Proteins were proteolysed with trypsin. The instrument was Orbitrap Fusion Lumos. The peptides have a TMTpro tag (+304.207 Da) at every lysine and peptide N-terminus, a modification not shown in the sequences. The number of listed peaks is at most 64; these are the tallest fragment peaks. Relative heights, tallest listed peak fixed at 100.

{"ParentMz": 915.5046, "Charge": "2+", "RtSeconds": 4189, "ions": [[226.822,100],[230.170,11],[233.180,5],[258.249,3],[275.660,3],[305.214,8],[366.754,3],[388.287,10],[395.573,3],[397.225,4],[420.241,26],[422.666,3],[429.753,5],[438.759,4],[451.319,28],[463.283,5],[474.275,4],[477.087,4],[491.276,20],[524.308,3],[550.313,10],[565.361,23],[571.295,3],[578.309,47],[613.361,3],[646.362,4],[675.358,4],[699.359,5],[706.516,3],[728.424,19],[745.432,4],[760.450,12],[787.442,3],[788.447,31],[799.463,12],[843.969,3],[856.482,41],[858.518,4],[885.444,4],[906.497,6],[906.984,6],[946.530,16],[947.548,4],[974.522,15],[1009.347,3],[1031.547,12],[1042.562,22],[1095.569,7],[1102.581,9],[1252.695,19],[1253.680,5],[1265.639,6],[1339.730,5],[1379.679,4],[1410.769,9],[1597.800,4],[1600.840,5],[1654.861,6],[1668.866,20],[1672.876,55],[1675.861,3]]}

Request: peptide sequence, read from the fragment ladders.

The precursor, m/z 915.5046 with charge state 2+, has neutral mass 1828.995 Da.

The y series goes from the C-terminus, and its starting value is water plus a proton (19.018):
y1 451.319: +432.301 = K(+304.21)
y2 565.361: +114.042 = N
y3 728.424: +163.063 = Y
y4 799.463: +71.039 = A
y5 856.482: +57.019 = G
y6 1042.562: +186.080 = W
y8 1252.695: +210.133 = a gap that may be L/I + P (this step gives no order)
y9 1339.730: +87.035 = S
y10 1410.769: +71.039 = A
Between the last y ion and the whole peptide (MH+): 419.23 = D with the terminal +304.21

Here is the b series, read from the N-terminus and starting from a proton (1.007):
b1 420.241: +419.234 = D with the terminal +304.21
b2 491.276: +71.035 = A
b3 578.309: +87.033 = S
b4 675.358: +97.049 = P
b5 788.447: +113.089 = L/I
b6 974.522: +186.075 = W
b7 1031.547: +57.025 = G
b8 1102.581: +71.034 = A
b9 1265.639: +163.058 = Y
b10 1379.679: +114.040 = N
Whole peptide (MH+, less water) minus the last b ion: 432.31 = K(+304.21)

The peptide in the match is DASPLWGAYNK, at 1828.997 Da by calculation. Note that the steps do not separate L from I.

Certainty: 99%
Peak identities: 305.21 is tag ion | 397.23 is PLW internal | 420.24 is b1 | 451.32 is y1 | 463.28 is a2 | 491.28 is b2 | 550.31 is a3 | 565.36 is y2 | 578.31 is b3 | 675.36 is b4 | 728.42 is y3 | 760.45 is a5 | 788.45 is b5 | 799.46 is y4 | 856.48 is y5 | 906.50 is p-H2O^2 | 906.98 is p-NH3^2 | 946.53 is a6 | 974.52 is b6 | 1031.55 is b7 | 1042.56 is y6 | 1102.58 is b8 | 1252.70 is y8 | 1265.64 is b9 | 1339.73 is y9 | 1379.68 is b10 | 1410.77 is y10